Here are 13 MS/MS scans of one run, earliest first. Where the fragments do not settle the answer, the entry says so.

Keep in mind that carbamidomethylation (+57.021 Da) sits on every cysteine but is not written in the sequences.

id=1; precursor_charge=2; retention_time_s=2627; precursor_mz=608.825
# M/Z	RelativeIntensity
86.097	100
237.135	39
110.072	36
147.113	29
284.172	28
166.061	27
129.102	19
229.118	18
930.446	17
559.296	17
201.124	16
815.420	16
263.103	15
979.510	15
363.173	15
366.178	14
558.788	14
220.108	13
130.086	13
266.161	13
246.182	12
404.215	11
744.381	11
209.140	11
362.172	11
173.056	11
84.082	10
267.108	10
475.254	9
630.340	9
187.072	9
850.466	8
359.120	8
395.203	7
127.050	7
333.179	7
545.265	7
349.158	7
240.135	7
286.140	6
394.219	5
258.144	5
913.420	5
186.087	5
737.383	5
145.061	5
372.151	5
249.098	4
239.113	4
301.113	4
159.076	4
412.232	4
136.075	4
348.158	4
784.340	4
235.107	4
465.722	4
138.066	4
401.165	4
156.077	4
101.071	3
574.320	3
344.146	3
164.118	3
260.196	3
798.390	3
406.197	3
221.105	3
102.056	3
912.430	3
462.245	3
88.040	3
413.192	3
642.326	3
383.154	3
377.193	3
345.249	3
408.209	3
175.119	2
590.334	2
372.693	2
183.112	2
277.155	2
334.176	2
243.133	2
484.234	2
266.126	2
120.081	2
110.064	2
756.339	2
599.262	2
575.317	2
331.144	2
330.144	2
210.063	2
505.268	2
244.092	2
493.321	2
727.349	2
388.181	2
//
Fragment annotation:
147.11: y1
333.18: y3
404.22: y4
475.25: y5
574.32: y6
737.38: y7
850.47: y8
979.51: y9
558.79: y10 2+
237.14: b2
366.18: b3
642.33: b5
129.10: y1-H2O
130.09: y1-NH3
258.14: y2-H2O
209.14: a2
334.18: YVA internal
406.20: ELY internal
505.27: ELYV internal
84.08: Imm-K-NH3
86.10: Imm-L/I
102.06: Imm-E
110.07: Imm-H
136.08: Imm-Y
Sequence: VHELYVAAGEK selected as M+1 0.99
Molecular formula: C55H86N14O17 | Monoisotopic mass: 1214.6295 Da | Order not fixed by the main ion series: G9-E10

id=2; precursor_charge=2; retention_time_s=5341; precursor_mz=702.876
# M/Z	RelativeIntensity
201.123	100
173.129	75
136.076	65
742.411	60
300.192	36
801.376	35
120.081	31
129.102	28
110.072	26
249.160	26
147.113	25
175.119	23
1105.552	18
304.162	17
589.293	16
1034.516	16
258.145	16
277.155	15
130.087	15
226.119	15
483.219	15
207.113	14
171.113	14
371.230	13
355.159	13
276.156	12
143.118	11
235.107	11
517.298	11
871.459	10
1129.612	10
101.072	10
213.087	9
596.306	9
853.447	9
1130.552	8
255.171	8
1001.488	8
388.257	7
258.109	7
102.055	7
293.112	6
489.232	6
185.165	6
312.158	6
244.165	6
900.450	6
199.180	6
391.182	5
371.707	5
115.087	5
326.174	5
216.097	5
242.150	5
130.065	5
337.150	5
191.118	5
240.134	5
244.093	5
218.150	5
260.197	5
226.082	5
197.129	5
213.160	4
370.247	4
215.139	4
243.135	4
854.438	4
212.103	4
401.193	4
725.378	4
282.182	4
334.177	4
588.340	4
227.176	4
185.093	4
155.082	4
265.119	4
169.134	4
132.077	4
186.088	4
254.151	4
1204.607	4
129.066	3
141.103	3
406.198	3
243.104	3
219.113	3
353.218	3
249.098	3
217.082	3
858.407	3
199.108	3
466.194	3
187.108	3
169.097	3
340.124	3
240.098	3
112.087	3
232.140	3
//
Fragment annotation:
147.11: y1
260.20: y2
388.26: y3
517.30: y4
742.41: y6
371.71: y6 2+
871.46: y7
1034.52: y8
1105.55: y9
201.12: b2
300.19: b3
371.23: b4
129.10: y1-H2O
130.09: y1-NH3
370.25: y3-H2O
725.38: y6-NH3
853.45: y7-H2O
282.18: b3-H2O
353.22: b4-H2O
173.13: a2
143.12: VA-CO internal
171.11: VA internal
185.17: LV-CO internal
207.11: AY-CO internal
213.16: LV internal
226.12: PQ internal
235.11: AY internal
240.10: QE-H2O internal
242.15: QL internal
258.11: QE internal
265.12: YE-CO internal
293.11: YE internal
334.18: VAY internal
337.15: EPQ-H2O internal
355.16: EPQ internal
483.22: PQEQ internal
596.31: PQEQL internal
101.07: Imm-Q
102.06: Imm-E
136.08: Imm-Y
Sequence: SLVAYEPQEQLK 0.99
Molecular formula: C63H101N15O21 | Monoisotopic mass: 1403.7296 Da | Order not fixed by the main ion series: S1-L2, P7-Q8

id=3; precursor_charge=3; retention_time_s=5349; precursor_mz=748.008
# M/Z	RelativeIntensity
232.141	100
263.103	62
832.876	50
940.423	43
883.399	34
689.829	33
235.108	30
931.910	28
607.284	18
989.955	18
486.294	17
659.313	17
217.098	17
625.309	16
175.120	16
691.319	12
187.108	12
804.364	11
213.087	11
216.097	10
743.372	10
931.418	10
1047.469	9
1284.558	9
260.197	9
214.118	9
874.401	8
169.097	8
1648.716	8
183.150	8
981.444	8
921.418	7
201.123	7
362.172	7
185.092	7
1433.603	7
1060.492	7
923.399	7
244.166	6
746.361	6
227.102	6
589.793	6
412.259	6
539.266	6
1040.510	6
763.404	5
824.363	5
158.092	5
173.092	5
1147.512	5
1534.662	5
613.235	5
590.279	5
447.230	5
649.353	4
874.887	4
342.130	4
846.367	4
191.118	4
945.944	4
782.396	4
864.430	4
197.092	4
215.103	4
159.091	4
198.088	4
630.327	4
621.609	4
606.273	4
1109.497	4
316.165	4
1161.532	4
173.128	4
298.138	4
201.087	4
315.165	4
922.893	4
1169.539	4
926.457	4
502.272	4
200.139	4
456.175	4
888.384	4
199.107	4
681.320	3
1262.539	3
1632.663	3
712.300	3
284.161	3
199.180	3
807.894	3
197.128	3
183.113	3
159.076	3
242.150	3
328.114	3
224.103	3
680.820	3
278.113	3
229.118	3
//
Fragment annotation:
175.12: y1
232.14: y2
607.28: y5
539.27: y8 2+
589.79: y9 2+
625.31: y10 2+
689.83: y11 2+
804.36: y13 2+
832.88: y14 2+
883.40: y15 2+
940.42: y16 2+
989.96: y17 2+
1047.47: y18 2+
263.10: b2
362.17: b3
158.09: y1-NH3
746.36: y6-NH3
1060.49: y8-NH3
680.82: y11-H2O 2+
681.32: y11-NH3 2+
824.36: y14-NH3 2+
874.89: y15-NH3 2+
931.42: y16-H2O 2+
931.91: y16-NH3 2+
981.44: y17-NH3 2+
235.11: a2
159.08: TG internal
173.09: AT internal
187.11: DV-CO internal
198.09: NT-H2O internal
201.09: EA internal
214.12: VN internal
215.10: DV internal
216.10: NT internal
315.17: VNT internal
159.09: Imm-W
Sequence: FDVNTGNDEATWQRPYDGR selected as M+1 0.99
Molecular formula: C96H137N29O34 | Monoisotopic mass: 2239.9883 Da | Order not fixed by the main ion series: N7-D8, W12-R14, P15-D17

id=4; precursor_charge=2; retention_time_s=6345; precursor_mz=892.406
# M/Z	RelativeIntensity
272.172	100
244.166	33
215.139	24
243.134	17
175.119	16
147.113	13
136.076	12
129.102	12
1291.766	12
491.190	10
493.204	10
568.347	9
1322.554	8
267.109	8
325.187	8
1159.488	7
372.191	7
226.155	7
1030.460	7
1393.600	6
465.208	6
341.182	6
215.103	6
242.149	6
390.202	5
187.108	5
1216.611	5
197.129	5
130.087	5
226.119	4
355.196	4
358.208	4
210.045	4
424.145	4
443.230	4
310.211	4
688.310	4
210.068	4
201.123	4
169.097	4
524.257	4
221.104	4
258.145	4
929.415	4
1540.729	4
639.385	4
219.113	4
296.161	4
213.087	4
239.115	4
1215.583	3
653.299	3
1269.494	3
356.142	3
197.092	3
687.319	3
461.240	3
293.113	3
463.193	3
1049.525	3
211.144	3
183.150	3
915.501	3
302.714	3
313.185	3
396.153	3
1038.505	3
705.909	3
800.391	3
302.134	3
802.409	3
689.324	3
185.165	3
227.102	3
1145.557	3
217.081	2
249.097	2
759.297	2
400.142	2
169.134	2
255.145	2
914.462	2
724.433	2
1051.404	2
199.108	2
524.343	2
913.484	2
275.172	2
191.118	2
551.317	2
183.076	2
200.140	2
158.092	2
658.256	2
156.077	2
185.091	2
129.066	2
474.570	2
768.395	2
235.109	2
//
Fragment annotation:
175.12: y1
272.17: y2
524.26: y4
653.30: y5
929.42: y7
465.21: y7 2+
1030.46: y8
1322.55: y10
1393.60: y11
243.13: b2
390.20: b3
461.24: b4
158.09: y1-NH3
255.15: y2-NH3
372.19: b3-H2O
443.23: b4-H2O
215.14: a2
185.09: DP-CO internal
191.12: FA-CO internal
213.09: DP internal
219.11: FA internal
235.11: AY internal
239.12: EH-CO internal
249.10: EH-H2O internal
267.11: EH internal
293.11: YE internal
396.15: EEH internal
136.08: Imm-Y
Sequence: EIFAYETFEEHDPR selected as M+1 0.99
Molecular formula: C81H111N19O27 | Monoisotopic mass: 1781.7897 Da | Order not fixed by the main ion series: E1-I2, Y5-E6, F8-E9, H11-D12

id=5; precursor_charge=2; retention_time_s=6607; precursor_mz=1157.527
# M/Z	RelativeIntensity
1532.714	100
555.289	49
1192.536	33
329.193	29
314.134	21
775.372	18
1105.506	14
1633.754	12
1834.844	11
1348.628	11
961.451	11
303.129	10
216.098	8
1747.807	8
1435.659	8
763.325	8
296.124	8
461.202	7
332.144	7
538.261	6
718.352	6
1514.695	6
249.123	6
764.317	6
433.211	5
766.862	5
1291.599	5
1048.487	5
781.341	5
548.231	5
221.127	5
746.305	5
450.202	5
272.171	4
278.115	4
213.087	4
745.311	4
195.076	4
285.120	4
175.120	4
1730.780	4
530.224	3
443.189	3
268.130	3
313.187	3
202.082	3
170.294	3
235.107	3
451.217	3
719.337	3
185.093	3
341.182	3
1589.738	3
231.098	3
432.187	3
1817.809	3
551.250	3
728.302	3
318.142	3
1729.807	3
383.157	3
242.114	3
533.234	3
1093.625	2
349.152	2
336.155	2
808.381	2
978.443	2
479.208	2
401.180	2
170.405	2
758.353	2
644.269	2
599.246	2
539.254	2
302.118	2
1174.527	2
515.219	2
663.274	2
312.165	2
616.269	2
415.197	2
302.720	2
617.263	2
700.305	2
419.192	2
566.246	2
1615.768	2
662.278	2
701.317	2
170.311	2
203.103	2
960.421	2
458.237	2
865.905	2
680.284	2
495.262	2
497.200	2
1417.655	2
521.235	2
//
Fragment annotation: none made
Sequence: no reliable match

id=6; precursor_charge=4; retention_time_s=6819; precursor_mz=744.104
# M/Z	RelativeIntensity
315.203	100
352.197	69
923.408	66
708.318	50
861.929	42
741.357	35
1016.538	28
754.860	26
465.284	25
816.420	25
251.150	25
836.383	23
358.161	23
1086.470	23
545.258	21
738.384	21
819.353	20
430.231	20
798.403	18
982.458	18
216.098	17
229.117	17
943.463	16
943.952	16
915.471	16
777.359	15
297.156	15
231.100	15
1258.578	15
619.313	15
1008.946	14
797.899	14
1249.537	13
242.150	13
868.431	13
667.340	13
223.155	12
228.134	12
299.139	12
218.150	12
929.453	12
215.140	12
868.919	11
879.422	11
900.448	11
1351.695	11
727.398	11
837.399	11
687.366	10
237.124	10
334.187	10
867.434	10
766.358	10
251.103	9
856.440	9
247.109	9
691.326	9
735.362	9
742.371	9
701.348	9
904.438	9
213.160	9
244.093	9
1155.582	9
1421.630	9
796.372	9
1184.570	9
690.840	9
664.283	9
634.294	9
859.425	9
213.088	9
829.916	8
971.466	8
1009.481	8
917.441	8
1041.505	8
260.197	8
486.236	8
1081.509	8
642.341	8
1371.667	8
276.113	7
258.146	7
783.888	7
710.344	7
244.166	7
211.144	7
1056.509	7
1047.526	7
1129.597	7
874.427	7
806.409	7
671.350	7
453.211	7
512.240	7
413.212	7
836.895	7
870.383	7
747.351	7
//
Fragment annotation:
218.15: y2
315.20: y3
430.23: y4
545.26: y5
708.32: y6
836.38: y7
923.41: y8
1086.47: y9
1249.54: y10
215.14: b2
352.20: b3
465.28: b4
667.34: b6
738.38: b7
867.43: b8
982.46: b9
1081.51: b10
619.31: b11 2+
413.21: b11 3+
741.36: b13 2+
797.90: b14 2+
861.93: b15 2+
943.46: b16 2+
819.35: y7-NH3
453.21: y8-H2O 2+
334.19: b3-H2O
213.09: DP internal
216.10: SQ internal
223.16: IH-CO internal
242.15: LQ internal
251.10: YS internal
251.15: IH internal
486.24: P(ox)MLQ internal
798.40: b14 2+ 13C
868.43: b8 13C
Sequence: TIHLSDAEDVRP(ox)MLQYYSQYDDPAK selected as M+2 0.60 / TIHLSDAEDVRPM(ox)LQYYSQYDDPAK selected as M+2 0.35
Positional isomers that this scan does not fully resolve.

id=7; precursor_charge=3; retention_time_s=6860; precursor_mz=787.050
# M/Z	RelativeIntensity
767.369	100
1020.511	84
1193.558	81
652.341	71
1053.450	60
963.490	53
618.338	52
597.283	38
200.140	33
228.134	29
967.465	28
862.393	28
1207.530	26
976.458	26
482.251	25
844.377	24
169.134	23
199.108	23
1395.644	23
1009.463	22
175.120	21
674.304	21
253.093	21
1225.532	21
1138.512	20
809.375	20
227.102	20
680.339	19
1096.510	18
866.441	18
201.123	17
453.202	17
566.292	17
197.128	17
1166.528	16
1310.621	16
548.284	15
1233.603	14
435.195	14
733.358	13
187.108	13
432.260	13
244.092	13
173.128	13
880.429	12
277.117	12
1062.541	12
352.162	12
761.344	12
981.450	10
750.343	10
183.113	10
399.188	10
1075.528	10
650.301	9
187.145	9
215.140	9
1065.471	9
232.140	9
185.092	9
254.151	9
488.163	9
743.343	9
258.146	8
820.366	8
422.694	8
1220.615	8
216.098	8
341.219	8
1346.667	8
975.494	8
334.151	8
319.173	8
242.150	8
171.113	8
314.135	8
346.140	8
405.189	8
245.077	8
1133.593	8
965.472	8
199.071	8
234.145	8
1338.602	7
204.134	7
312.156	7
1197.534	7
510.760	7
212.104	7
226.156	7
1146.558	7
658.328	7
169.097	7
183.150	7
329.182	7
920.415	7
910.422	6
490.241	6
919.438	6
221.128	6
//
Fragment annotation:
175.12: y1
232.14: y2
319.17: y3
432.26: y4
652.34: y6
767.37: y7
866.44: y8
963.49: y9
482.25: y9 2+
1020.51: y10
510.76: y10 2+
1133.59: y11
1220.62: y12
674.30: b6
761.34: b7
862.39: b8
1009.46: b9
1138.51: b10
1225.53: b11
1338.60: b12
1395.64: b13
750.34: y7-NH3
743.34: b7-H2O
844.38: b8-H2O
422.69: b8-H2O 2+
1207.53: b11-H2O
1197.53: a11
1310.62: a12
254.15: GPV internal
258.15: SLG internal
312.16: PVN(deam) internal
Sequence: ERTTADSTFESLGPVN(deam)GYLSGR selected as M+1 0.90
Molecular formula: C100H156N28O38 | Monoisotopic mass: 2357.1135 Da | Order not fixed by the main ion series: E1-D6, G17-Y18

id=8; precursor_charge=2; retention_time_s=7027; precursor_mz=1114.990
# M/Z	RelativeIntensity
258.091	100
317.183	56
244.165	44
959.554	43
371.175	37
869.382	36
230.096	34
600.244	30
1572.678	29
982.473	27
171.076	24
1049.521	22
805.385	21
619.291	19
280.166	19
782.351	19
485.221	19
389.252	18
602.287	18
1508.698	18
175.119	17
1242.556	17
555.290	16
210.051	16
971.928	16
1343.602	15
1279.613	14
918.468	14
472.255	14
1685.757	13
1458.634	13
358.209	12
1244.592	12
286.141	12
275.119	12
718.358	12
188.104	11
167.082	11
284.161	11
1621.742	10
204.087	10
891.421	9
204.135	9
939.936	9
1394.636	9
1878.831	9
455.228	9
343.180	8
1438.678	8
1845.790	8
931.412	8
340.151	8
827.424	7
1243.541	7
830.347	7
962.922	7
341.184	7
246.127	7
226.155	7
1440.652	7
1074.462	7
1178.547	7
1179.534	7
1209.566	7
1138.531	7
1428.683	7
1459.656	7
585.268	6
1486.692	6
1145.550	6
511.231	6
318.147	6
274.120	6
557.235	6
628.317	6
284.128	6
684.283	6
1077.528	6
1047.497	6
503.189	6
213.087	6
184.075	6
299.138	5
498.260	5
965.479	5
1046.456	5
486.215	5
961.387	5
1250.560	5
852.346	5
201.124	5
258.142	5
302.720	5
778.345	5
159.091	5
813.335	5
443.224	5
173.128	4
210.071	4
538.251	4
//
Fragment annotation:
244.17: y2
358.21: y3
472.26: y4
619.29: y5
782.35: y6
869.38: y7
982.47: y8
1242.56: y10
1343.60: y11
1458.63: y12
1572.68: y13
1685.76: y14
1845.79: y15
971.93: y16 2+
286.14: b3
226.16: y2-H2O
341.18: y3-NH3
455.23: y4-NH3
555.29: y5-CH4SO
718.36: y6-CH4SO
805.39: y7-CH4SO
918.47: y8-CH4SO
1049.52: y9-CH4SO
1279.61: y11-CH4SO
1394.64: y12-CH4SO
962.92: y16-H2O 2+
371.18: PCL internal
485.22: PCLN internal
600.24: PCLND internal
Sequence: ADVPCLNDTEMLSYM(ox)NNPK selected as M+1 0.99
Molecular formula: C92H146N24O34S3 | Monoisotopic mass: 2226.9595 Da | Order not fixed by the main ion series: A1-V3, E10-M11, P18-K19

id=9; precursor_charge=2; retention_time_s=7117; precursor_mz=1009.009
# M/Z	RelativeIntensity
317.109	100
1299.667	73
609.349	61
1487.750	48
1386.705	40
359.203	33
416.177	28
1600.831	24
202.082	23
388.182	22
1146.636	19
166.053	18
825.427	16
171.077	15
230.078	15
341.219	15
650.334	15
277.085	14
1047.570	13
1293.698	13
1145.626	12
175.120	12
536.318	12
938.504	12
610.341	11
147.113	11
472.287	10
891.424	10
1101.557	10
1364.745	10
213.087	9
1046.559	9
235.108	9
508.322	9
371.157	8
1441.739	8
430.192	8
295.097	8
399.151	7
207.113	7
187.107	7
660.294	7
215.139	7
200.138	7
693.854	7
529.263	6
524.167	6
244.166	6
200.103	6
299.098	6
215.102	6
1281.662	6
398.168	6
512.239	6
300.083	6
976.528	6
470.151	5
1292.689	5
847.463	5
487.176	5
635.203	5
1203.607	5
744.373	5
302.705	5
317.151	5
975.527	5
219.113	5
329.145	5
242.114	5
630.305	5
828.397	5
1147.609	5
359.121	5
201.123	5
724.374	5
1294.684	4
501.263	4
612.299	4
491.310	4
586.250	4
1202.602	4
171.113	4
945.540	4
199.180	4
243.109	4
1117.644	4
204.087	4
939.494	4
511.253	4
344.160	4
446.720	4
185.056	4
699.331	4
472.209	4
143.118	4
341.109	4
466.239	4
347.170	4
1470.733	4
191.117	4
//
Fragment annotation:
175.12: y1
359.20: y3
472.29: y4
609.35: y5
724.37: y6
825.43: y7
938.50: y8
1299.67: y11
650.33: y11 2+
1386.71: y12
693.85: y12 2+
1487.75: y13
744.37: y13 2+
1600.83: y14
202.08: b2
317.11: b3
416.18: b4
529.26: b5
630.31: b6
1281.66: y11-H2O
1470.73: y13-NH3
185.06: b2-NH3
299.10: b3-H2O
300.08: b3-NH3
398.17: b4-H2O
399.15: b4-NH3
511.25: b5-H2O
512.24: b5-NH3
612.30: b6-H2O
699.33: b7-H2O
388.18: a4
501.26: a5
187.11: DV-CO internal
215.10: DV internal
215.14: LT internal
230.08: ND internal
329.15: NDV internal
Sequence: SNDVLTSPTYITDHLPSR selected as M+1 0.99
Molecular formula: C87H138N24O31 | Monoisotopic mass: 2014.9960 Da | Order not fixed by the main ion series: S1-N2, P8-Y10, P16-S17

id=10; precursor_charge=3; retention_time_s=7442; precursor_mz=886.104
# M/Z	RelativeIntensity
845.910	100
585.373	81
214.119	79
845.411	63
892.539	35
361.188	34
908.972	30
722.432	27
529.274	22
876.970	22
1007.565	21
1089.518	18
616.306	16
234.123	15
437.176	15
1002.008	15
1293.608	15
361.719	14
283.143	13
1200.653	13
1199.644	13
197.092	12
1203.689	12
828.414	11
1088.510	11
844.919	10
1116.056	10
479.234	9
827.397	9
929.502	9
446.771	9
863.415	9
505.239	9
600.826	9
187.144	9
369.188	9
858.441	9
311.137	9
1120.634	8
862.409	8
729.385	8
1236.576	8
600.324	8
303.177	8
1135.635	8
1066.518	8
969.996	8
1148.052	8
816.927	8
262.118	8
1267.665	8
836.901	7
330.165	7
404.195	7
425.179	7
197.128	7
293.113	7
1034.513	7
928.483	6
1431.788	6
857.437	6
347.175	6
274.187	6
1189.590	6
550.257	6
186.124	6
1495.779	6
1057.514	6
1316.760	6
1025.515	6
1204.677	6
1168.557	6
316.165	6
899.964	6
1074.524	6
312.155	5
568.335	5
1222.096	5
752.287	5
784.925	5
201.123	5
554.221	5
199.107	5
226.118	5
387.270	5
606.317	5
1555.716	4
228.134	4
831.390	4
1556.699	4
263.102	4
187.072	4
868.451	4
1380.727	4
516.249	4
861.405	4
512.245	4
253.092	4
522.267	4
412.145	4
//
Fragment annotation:
274.19: y2
387.27: y3
585.37: y5
722.43: y6
361.72: y6 2+
892.54: y8
446.77: y8 2+
1007.57: y9
1120.63: y10
1267.67: y11
1495.78: y13
816.93: y14 2+
908.97: y16 2+
1002.01: y18 2+
1066.52: y19 2+
1148.05: y20 2+
214.12: b2
361.19: b3
1203.69: y11-CH4SO
1316.76: y12-CH4SO
1431.79: y13-CH4SO
784.93: y14-CH4SO 2+
876.97: y16-CH4SO 2+
899.96: y16-H2O 2+
1057.51: y19-H2O 2+
1116.06: y20-CH4SO 2+
197.09: b2-NH3
186.12: a2
425.18: NFY internal
437.18: PSHD internal
554.22: NFYE internal
Sequence: VNFYEGEPSHDIM(ox)IDGIHPTIVR selected as M+1 0.98
Molecular formula: C118H179N31O37S | Monoisotopic mass: 2654.2799 Da | Order not fixed by the main ion series: V1-N2, G6-E7, P8-S9, D11-I12, G16-I17, P19-T20, V22-R23

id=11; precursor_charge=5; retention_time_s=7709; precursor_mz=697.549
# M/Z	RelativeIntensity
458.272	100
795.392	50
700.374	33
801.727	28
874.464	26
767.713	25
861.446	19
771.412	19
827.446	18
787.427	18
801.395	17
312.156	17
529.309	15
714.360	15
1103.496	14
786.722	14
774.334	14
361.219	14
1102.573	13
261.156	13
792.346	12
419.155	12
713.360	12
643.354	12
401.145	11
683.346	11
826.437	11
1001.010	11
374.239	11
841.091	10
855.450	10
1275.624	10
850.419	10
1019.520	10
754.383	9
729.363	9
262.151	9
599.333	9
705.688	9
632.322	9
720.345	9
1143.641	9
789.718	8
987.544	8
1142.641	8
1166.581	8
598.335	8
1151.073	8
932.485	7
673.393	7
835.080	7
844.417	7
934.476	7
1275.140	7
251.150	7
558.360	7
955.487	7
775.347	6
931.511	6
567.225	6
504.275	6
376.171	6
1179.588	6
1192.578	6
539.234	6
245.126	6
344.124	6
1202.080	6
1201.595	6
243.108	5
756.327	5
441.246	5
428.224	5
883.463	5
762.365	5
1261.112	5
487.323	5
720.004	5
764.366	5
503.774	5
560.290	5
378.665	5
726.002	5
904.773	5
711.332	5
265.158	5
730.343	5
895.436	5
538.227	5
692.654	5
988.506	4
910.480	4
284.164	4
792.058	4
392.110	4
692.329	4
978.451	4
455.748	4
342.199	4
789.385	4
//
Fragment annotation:
262.15: y2
361.22: y3
458.27: y4
529.31: y5
265.16: y5 2+
643.35: y6
700.37: y7
771.41: y8
934.48: y9
955.49: b8
855.45: b14 2+
932.49: b16 2+
1001.01: b17 2+
705.69: b18 3+
729.36: b19 3+
1151.07: b20 2+
767.71: b20 3+
1201.60: b21 2+
801.40: b21 3+
850.42: b22 3+
904.77: b23 3+
245.13: y2-NH3
441.25: y4-NH3
683.35: y7-NH3
754.38: y8-NH3
1192.58: b21-H2O 2+
243.11: AGN internal
801.73: b21 3+ 13C
Sequence: LLEDVRNDLEELNRPGHNADTFYAGNAPVSR selected as M+1 0.98
Molecular formula: C149H232N46O51 | Monoisotopic mass: 3481.6975 Da | Order not fixed by the main ion series: L1-D8, L9-R14, P15-G16, S30-R31

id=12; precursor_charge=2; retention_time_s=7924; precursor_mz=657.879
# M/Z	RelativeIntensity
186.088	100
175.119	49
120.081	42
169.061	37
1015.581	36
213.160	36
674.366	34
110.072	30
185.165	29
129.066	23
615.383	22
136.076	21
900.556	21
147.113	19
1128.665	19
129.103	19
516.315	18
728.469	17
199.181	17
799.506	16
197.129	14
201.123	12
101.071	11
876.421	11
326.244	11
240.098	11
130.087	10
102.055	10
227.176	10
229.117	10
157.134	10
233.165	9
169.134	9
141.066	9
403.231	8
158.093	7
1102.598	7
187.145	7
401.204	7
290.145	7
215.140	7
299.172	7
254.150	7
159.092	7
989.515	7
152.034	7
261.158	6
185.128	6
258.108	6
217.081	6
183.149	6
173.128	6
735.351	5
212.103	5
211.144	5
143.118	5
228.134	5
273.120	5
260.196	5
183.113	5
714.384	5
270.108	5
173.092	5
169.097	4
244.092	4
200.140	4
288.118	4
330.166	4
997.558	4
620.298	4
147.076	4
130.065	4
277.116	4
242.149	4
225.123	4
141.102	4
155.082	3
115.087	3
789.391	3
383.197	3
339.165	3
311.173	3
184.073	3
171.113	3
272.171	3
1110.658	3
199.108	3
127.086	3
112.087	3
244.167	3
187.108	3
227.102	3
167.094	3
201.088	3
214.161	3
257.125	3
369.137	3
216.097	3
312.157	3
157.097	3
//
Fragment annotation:
175.12: y1
290.15: y2
403.23: y3
516.32: y4
615.38: y5
728.47: y6
799.51: y7
900.56: y8
1015.58: y9
1128.67: y10
186.09: b2
299.17: b3
273.12: y2-NH3
1110.66: y10-H2O
169.06: b2-NH3
158.09: a2
270.11: DTA-H2O internal
288.12: DTA internal
312.16: IDT-H2O internal
326.24: LVL internal
330.17: IDT internal
401.20: IDTA internal
101.07: Imm-Q
112.09: Imm-R-NH3
Sequence: GQIDTALVLIDR selected as M+1 0.99
Molecular formula: C57H100N16O19 | Monoisotopic mass: 1312.7351 Da | Order not fixed by the main ion series: G1-Q2

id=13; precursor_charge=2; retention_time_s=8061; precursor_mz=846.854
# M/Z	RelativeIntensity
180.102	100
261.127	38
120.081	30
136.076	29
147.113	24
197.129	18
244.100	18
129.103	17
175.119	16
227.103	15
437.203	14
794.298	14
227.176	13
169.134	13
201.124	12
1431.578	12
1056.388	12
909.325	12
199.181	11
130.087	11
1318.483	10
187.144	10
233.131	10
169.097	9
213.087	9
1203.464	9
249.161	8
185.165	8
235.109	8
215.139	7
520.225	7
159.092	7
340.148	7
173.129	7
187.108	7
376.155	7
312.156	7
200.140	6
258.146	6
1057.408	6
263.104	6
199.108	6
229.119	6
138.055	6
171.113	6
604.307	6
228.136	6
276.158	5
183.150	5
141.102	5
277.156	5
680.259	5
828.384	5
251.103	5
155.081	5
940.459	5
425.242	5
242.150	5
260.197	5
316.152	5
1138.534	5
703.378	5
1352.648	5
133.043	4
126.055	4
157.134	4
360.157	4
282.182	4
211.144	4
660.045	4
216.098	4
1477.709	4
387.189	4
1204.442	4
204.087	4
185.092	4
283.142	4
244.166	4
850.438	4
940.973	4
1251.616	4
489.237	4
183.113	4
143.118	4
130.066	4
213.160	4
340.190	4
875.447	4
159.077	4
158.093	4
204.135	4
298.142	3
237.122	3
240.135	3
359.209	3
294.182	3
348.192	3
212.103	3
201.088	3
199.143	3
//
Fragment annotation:
147.11: y1
276.16: y2
520.23: y4
680.26: y5
794.30: y6
909.33: y7
1056.39: y8
1203.46: y9
1318.48: y10
1431.58: y11
261.13: b2
489.24: b4
129.10: y1-H2O
130.09: y1-NH3
258.15: y2-H2O
387.19: y3-H2O
197.13: b2-CH4SO
425.24: b4-CH4SO
233.13: a2
376.16: M(ox)LD internal
120.08: Imm-F
133.04: Imm-C(cam)
Sequence: LM(ox)LDFFDNCDEEK selected as M+1 0.99
Molecular formula: C72H106N16O27S2 | Monoisotopic mass: 1690.6855 Da | Order not fixed by the main ion series: L1-M2, D10-E11

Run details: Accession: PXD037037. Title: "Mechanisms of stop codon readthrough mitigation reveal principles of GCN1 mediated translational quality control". Organisms in this study: Caenorhabditis elegans and Homo sapiens. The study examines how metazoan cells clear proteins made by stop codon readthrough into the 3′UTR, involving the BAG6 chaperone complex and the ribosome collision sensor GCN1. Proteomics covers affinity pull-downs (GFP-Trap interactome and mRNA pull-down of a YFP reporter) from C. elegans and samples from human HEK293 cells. For digestion, trypsin was used. Data were collected with HCD fragmentation on Q Exactive HF.